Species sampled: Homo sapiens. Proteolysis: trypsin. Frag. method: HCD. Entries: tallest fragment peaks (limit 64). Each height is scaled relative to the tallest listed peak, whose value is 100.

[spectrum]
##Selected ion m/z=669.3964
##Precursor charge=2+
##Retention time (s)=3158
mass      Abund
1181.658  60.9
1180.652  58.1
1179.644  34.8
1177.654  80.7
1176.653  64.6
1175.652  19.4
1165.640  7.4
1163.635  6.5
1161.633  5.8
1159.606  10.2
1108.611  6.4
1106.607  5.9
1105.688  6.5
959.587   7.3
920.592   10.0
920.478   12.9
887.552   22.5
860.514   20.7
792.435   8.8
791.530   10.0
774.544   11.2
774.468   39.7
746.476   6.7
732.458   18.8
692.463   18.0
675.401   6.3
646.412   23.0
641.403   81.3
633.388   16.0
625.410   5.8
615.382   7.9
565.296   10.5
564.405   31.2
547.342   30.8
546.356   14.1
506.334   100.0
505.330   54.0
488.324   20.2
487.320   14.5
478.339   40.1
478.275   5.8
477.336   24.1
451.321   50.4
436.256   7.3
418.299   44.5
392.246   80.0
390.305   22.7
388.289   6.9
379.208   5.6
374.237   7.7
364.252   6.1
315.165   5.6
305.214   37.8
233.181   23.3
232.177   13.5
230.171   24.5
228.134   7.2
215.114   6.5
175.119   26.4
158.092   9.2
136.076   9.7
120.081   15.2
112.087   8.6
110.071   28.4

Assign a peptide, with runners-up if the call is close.
[+304.2071]-LQSVQVFGR (prob. 99%)

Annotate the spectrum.
y1 175.12
y3 379.21
y4 478.28
y7 792.44
b1 418.30
b2 546.36
b3 633.39
b4 732.46
b5 860.51
b6 959.59
y1-NH3 158.09
y2-NH3 215.11
b3-H2O 615.38
a1 390.31
imm R-NH3 112.09
imm F 120.08
tag ion 305.21

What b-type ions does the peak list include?
b1, b2, b3, b4, b5 and b6.

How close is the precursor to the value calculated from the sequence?
The error is -0.4 ppm, given a calculated m/z of 669.3967.

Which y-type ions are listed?
y1, y3, y4 and y7.